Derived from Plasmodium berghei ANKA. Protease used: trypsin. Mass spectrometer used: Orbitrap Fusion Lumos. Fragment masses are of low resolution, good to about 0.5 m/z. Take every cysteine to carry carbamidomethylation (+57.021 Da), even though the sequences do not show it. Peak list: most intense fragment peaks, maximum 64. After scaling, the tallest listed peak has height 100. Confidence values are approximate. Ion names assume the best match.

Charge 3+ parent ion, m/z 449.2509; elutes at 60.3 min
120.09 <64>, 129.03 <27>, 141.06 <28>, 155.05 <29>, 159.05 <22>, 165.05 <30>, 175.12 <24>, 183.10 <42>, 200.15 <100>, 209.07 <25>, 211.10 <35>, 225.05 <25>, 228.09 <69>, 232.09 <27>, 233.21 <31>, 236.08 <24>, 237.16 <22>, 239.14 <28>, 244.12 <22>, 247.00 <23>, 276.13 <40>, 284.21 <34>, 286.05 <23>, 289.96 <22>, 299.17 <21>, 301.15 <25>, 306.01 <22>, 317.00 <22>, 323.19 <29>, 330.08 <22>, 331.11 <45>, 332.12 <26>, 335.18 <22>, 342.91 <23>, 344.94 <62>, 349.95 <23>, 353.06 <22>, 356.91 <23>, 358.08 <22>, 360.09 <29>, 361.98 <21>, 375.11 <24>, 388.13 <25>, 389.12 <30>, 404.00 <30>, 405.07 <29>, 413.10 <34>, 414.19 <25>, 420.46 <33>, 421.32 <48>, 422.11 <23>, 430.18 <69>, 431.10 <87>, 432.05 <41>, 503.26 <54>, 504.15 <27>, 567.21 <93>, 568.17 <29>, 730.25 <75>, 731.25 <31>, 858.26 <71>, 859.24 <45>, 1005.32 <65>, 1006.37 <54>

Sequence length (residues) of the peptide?
Its length is 11 residues.

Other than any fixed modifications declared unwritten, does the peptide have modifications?
No, none to report.

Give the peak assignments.
mz,ion
175.12,y1+
232.09,y2+
331.11,y3+
430.18,y4+
567.21,y5+
284.21,y5++
730.25,y6+
858.26,y7+
1005.32,y8+
503.26,y8++
228.09,b2+
323.19,b3-H2O+
200.15,a2+
120.09,imm. F
568.17,y5+ isotope
731.25,y6+ isotope
859.24,y7+ isotope

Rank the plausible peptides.
INIFQYHVVGR, 0.99

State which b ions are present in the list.
b2.

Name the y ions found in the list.
y1, y2, y3, y4, y5, y6, y7 and y8.